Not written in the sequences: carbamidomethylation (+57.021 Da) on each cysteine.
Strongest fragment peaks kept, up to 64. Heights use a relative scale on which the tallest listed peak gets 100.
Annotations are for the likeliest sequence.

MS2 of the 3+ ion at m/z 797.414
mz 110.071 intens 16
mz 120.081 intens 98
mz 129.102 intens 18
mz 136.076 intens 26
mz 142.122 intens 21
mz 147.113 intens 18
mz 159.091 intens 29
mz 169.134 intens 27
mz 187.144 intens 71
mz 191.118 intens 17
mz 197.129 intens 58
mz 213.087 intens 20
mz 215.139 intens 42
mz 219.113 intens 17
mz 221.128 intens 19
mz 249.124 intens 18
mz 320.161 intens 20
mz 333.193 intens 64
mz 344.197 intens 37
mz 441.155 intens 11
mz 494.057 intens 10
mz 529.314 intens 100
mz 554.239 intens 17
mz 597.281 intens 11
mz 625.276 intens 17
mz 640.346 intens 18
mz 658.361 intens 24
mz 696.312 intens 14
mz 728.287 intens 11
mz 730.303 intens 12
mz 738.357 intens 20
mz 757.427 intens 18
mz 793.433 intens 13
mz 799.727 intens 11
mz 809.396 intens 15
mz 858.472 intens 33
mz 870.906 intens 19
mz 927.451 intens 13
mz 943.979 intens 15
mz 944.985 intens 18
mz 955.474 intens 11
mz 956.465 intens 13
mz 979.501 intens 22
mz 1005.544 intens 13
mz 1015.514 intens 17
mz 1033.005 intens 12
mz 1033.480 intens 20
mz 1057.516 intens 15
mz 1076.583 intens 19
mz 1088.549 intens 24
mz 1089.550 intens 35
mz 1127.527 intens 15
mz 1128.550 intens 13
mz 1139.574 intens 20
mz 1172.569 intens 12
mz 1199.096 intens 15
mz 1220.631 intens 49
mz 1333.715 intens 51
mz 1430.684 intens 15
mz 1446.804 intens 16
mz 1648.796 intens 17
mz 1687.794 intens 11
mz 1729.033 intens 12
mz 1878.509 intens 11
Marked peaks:
147.11  y1 +K
333.19  y2 +W
529.31  y4 +PV
658.36  y5 +E
757.43  y6 +V
858.47  y7 +T
1005.54  y8 +F
1076.58  y9 +A
1220.63  y11 +GS
1333.72  y12 +I
1446.80  y13 +I
943.98  y17^2
979.50  y18^2 +A
1088.55  y20^2 +FA
215.14  b2 +IT
1057.52  b10
129.10  y1-18
640.35  y5-18
197.13  b2-18
344.20  b3-18
187.14  a2
191.12  int. FA-28
219.11  int. FA
221.13  int. TF-28
249.12  int. TF
320.16  int. TFA
441.16  int. DGMH
110.07  imm(H)
120.08  imm(F)
159.09  imm(W)
Candidate sequences:
  ITFAADGMHIIGSAFTVEPVWK [high, 99%]
Formula: C112H168N26O30S | Monoisotopic mass: 2389.2140 Da | Matched intensity: 64% | Bond coverage: 14 of 21 | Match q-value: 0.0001 | Measured neutral mass: 2389.220 Da | Stretches of unproven order: I1-T2, F3-A4, D6-H9, G12-S13, P19-V20

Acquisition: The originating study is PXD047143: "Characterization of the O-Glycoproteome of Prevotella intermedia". organism=Prevotella intermedia ATCC 25611 = DSM 20706. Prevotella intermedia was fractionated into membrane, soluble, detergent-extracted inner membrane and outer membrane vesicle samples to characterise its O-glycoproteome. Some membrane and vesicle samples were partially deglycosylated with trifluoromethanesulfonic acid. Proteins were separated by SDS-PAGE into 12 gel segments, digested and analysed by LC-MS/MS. Sample details: strain: ATCC 25611. Protease: trypsin. Mass spectrometer used: Orbitrap Fusion Lumos.